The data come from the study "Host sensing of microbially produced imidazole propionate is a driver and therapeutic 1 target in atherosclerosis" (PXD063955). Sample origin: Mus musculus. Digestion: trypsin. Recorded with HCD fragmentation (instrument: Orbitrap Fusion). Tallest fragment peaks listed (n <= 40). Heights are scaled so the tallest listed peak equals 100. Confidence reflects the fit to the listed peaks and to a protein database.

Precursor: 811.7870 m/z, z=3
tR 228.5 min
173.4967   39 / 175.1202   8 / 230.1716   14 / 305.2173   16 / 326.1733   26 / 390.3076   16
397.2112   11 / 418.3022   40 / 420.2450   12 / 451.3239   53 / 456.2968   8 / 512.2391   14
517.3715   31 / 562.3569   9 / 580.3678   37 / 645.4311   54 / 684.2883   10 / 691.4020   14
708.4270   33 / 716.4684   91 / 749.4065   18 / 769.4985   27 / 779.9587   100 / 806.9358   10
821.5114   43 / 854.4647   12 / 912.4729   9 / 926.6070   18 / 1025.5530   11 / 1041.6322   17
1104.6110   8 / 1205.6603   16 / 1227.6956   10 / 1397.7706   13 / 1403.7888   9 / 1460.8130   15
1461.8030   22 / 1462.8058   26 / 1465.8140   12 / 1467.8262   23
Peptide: [TMTpro]-LVQAPLDADGDNVLQEK[TMTpro] (99%)
Molecular formula: C94[13C]14H179N23[15N]4O35; Theoretical neutral mass: 2432.3408 Da; Matched intensity: 56%; Backbone bonds with an ion: 11 of 16; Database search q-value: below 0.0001; From protein: Kinesin-like protein KIF23 (Kif23, E9Q5G3); Species: Mus musculus
Labelled peaks: 305.22 intact tag, 326.17 internal-PLD, 390.31 a1, 397.21 internal-APLD, 418.30 b1, 451.32 y1, 512.24 internal-PLDAD, 517.37 b2, 562.36 y2-H2O, 580.37 y2, 645.43 b3, 691.40 y3-NH3, 708.43 y3, 716.47 b4, 821.51 y4, 926.61 b6, 1041.63 b7, 1227.70 b9